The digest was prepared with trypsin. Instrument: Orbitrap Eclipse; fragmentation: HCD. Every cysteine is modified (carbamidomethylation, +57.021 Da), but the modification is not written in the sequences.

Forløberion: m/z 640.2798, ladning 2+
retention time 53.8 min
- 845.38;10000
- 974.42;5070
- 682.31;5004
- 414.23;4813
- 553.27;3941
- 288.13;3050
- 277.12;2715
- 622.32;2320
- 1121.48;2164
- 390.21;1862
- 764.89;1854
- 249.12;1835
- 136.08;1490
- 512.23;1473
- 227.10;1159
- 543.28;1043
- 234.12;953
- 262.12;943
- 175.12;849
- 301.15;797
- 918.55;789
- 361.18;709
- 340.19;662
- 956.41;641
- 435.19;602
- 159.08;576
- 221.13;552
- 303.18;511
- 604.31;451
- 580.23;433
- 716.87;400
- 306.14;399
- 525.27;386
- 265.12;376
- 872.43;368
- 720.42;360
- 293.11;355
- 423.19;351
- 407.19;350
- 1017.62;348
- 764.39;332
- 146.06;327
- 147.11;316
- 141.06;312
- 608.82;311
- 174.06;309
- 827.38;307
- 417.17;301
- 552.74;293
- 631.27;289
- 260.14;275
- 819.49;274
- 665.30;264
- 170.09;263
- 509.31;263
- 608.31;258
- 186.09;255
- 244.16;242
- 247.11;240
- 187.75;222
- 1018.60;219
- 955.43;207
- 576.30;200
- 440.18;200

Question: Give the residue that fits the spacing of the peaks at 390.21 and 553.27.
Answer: Between the peaks lies a gap of 163.06, matching tyrosine (Y), for which the residue mass is 163.06.

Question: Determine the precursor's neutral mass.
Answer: In daltons, 1278.545, from (m/z − 1.00728) × 2.

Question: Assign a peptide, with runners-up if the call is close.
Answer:
1. GTFEYEYSQR	99%

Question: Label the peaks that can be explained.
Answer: 136.08 is imm Y; 141.06 is b2-H2O; 159.08 is b2; 175.12 is y1; 221.13 is internal TF-CO; 249.12 is internal TF; 265.12 is internal EY-CO; 277.12 is internal FE; 288.13 is b3-H2O; 293.11 is internal EY; 303.18 is y2; 306.14 is b3; 390.21 is y3; 407.19 is a4; 417.17 is b4-H2O; 423.19 is y6++; 435.19 is b4; 440.18 is internal FEY; 553.27 is y4; 580.23 is b5-H2O; 631.27 is precursor-H2O++; 682.31 is y5; 845.38 is y6; 956.41 is y7-H2O; 974.42 is y7; 1121.48 is y8

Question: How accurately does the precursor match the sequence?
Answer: Error -5.2 ppm vs. calculated m/z 640.2831.

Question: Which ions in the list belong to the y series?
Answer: y1, y2, y3, y4, y5, y6, y7 and y8.